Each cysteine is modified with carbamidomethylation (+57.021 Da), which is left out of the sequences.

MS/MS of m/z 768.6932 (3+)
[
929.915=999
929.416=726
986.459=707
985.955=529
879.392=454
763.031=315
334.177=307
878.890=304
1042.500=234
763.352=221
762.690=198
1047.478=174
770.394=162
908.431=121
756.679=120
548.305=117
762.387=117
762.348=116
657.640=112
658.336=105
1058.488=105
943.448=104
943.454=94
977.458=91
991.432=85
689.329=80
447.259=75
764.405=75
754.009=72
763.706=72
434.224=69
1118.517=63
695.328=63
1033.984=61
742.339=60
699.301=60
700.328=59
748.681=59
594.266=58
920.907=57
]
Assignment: GYLLTGDEQFVDRFNDSEAK
ID confidence: 90%
Could also be: none in contention
Modified residues: none | Formula: C101H150N26O36 | Monoisotopic mass: 2303.0706 Da | Intensity explained: 70% | Bond coverage: 6 of 19 | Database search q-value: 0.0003 | Neutral mass: 2303.058 Da
Peak labels:
| m/z | ion |
|---|---|
| 334.177 | b(3) |
| 434.224 | y(4) |
| 447.259 | b(4) |
| 548.305 | b(5) |
| 657.640 | y(17)^3+ |
| 762.690 | p-18^3+ |
| 763.031 | p-17^3+ |
| 878.890 | y(15)^2+ |
| 879.392 | y(15)^2+ isotope |
| 920.907 | y(16)-17^2+ |
| 929.416 | y(16)^2+ |
| 929.915 | y(16)^2+ isotope |
| 977.458 | b(9) |
| 985.955 | y(17)^2+ |
| 986.459 | y(17)^2+ isotope |
| 1033.984 | y(18)-17^2+ |
| 1042.500 | y(18)^2+ |

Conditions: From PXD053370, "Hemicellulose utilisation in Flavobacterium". Species of origin: Flavobacterium sp. F52. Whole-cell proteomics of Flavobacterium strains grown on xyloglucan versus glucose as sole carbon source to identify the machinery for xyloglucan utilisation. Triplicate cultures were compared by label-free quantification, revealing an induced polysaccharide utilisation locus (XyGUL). Recorded for this sample: strain: DSM2064 (UW101); material: whole cells; medium: minimal A medium with xyloglucan. Digest: trypsin. Acquisition was done on Orbitrap Fusion.